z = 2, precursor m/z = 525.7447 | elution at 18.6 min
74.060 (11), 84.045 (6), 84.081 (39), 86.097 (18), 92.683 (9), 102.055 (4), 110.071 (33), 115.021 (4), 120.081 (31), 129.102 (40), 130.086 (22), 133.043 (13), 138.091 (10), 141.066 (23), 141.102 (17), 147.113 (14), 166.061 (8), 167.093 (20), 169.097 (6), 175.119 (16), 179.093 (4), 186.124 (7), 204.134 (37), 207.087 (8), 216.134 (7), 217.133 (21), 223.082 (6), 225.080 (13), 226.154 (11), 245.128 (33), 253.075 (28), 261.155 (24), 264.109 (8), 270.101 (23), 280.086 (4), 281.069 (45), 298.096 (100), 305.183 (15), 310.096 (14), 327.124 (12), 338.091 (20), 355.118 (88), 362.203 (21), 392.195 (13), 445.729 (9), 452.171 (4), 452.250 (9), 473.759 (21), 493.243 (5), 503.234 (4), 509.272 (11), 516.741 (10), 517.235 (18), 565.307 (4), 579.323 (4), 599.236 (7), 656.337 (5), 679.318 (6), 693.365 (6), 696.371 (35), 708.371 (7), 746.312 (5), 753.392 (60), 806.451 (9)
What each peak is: 355.118 is b2 | 129.102 is y1-H2O | 84.081 is K-NH3 immonium | 204.134 is y2 | 696.371 is y6 | 110.071 is H immonium | 120.081 is F immonium | 130.086 is y1-NH3 | 517.235 is prec-NH3 2+ | 305.183 is y3 | 147.113 is y1 | 392.195 is int. PFF | 133.043 is a1 | 327.124 is a2 | 74.060 is T immonium | 516.741 is prec-H2O 2+ | 445.729 is y7 2+ | 452.250 is y4 | 186.124 is y2-H2O | 599.236 is b4 | 493.243 is int. PFFT | 746.312 is b5 | 452.171 is b3
Best candidate: C(+57.02)H(+57.02)PFFTGK (45%)
Observed mass: 1049.475 Da

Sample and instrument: Conditions of this sample: method: data-dependent acquisition. The enzyme used for digestion was trypsin. Ion dissociation was performed by HCD.